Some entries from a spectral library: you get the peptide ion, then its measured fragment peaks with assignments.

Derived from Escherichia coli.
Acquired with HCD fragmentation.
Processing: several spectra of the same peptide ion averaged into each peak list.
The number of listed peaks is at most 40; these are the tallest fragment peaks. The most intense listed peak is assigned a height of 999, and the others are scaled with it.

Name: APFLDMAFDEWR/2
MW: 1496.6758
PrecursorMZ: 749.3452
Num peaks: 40
110.072 136
120.081 999 immonium F
129.102 262
136.076 327
141.102 474 a2
147.113 200
159.092 170 immonium W
169.097 625 b2
175.119 468 y1
185.165 156
187.108 348
187.144 465
197.128 129
201.123 239 int(LD-CO)
215.103 260
215.139 463
217.134 364 int(PF-CO)
221.128 139
229.118 260 int(LD)
233.165 142
243.133 323
245.129 373 int(PF)
249.123 130
260.197 151
316.166 363 b3
358.212 129 int(PFL)
361.197 306 y2
473.241 180 int(PFLD)
490.241 269 y3
605.269 138 y4
714.326 123
752.336 231 y5
823.373 342 y6
849.447 224
920.485 251
954.414 430 y7
991.521 238
1069.440 650 y8
1182.521 432 y9
1329.591 301 y10
Confidence: firm, 99%

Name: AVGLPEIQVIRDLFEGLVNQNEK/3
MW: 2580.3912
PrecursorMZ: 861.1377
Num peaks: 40
183.150 66
199.108 74 int(PE-CO)
215.139 110
227.103 185 int(PE)
228.135 765 b3
229.117 59 int(DL)
229.157 137
230.115 65
244.130 156
313.224 314
344.184 76
390.200 81 y3
583.325 74
615.277 58 y5-NH3
632.301 215 y5
638.351 61
675.332 77
699.377 62
731.370 134 y6
746.370 119
747.366 128
859.453 91
901.477 172 y8
926.500 64
951.517 146 y16(2+)
990.497 82
991.494 132
1008.052 120 y17(2+)
1030.519 127 y9
1072.571 62 y18(2+)
1103.579 59
1104.574 86
1112.591 142 y19-NH3(2+)
1121.105 999 y19(2+)
1177.594 95 y10
1206.160 186 y21(2+)
1211.677 63
1340.723 100
1511.829 63
1610.901 91
Confidence: firm, 99%